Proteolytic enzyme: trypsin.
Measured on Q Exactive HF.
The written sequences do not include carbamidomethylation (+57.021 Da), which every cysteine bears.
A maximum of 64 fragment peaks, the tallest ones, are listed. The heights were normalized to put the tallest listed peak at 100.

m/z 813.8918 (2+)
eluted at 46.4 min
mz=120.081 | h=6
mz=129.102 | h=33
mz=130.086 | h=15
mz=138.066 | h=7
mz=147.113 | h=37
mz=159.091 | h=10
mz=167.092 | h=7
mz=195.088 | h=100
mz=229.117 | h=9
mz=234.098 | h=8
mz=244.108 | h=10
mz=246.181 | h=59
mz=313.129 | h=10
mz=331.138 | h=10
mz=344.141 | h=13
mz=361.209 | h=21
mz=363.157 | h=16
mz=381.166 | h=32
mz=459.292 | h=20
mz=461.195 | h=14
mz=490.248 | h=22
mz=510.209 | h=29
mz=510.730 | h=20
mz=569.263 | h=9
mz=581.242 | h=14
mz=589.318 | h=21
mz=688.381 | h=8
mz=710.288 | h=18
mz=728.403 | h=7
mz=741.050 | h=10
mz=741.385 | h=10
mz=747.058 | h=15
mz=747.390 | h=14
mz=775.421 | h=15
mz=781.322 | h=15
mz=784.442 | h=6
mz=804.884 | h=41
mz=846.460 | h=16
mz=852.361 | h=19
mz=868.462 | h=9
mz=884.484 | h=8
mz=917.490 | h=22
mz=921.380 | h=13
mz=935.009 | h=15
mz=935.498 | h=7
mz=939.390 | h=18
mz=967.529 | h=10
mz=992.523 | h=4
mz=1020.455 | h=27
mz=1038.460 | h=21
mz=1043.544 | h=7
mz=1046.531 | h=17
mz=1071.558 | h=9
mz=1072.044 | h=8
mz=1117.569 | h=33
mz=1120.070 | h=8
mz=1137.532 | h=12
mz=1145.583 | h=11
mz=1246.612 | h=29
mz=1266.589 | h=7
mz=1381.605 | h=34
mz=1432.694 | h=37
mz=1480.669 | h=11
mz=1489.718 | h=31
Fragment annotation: [(147.11, "y1 +K"), (246.18, "y2 +V"), (361.21, "y3 +D"), (490.25, "y4 +E"), (589.32, "y5 +V"), (688.38, "y6 +V"), (1117.57, "y11"), (1246.61, "y12 +E"), (1432.69, "y13 +W"), (1489.72, "y14 +G"), (195.09, "b2 +HG"), (381.17, "b3 +W"), (510.21, "b4 +E"), (939.39, "b9"), (1038.46, "b10 +V"), (1137.53, "b11 +V"), (569.26, "b11 2+"), (1266.59, "b12 +E"), (1381.61, "b13 +D"), (1480.67, "b14 +V"), (129.10, "y1-H2O"), (130.09, "y1-NH3"), (363.16, "b3-H2O"), (921.38, "b9-H2O"), (461.20, "b9-H2O 2+"), (1020.46, "b10-H2O"), (510.73, "b10-H2O 2+"), (167.09, "a2"), (804.88, "parent-H2O 2+"), (229.12, "int(VE)"), (244.11, "int(GW)"), (159.09, "imm. W")]
Leading candidate: HGWESEAAAVVEDVK [0.99]
Elemental formula: C71H107N19O25
Calculated mass: 1625.7686 Da
Precursor error: +0.3 ppm
Matched intensity: 68%
Bond coverage: 10 of 14
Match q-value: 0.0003
Observed mass: 1625.769 Da